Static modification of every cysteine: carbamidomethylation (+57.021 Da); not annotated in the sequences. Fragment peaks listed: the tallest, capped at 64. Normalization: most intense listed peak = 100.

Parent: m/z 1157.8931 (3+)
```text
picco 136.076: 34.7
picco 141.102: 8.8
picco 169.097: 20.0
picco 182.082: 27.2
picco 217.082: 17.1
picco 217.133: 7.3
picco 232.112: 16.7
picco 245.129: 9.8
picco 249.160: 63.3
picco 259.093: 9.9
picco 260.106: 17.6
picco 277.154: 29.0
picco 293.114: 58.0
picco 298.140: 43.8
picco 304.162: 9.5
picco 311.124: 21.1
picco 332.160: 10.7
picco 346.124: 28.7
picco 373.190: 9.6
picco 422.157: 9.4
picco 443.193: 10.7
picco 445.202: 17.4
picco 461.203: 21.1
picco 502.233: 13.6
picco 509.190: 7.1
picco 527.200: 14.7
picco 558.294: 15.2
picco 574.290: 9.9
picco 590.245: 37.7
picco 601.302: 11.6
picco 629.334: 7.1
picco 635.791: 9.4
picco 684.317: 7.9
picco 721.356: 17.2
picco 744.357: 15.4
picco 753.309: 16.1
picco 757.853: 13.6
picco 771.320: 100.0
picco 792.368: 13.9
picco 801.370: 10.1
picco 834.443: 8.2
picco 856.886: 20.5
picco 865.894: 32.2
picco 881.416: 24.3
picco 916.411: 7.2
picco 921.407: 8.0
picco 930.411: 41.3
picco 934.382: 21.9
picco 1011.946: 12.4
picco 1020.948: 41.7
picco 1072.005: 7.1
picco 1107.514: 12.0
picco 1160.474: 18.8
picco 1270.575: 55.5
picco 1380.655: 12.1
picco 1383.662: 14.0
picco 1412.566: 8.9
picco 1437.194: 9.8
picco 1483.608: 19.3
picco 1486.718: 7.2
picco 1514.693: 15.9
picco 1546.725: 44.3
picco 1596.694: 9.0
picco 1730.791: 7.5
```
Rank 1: CVLEVISDSLSKPSPM(+15.99)PVSPECLETLQ(-17.03)GDER (outside chance, 20%); CVLEVISDSLSKPSP(+15.99)MPVSPECLETLQ(-17.03)GDER (outside chance, 10%); CVLEVISDSLSKP(+15.99)SPMPVSPECLETLQ(-17.03)GDER (outside chance, 10%); another sequence or form (uncertain, 60%)
Positional isomers that this scan does not fully resolve.
Measured neutral mass: 3470.657 Da
Ions assigned (best match):
232.11,a2+
260.11,b2+
304.16,y2+
373.19,b3+
502.23,b4+
601.30,b5+
801.37,y7+
856.89,y15++
921.41,y16-H2O++
930.41,y8+

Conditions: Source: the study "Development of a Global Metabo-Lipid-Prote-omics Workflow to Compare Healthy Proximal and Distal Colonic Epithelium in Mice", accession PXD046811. organism=Mus musculus. Recorded for this sample: genotype: wild type; health: healthy. Cleaved with trypsin. These are HCD spectra acquired on Q Exactive HF-X.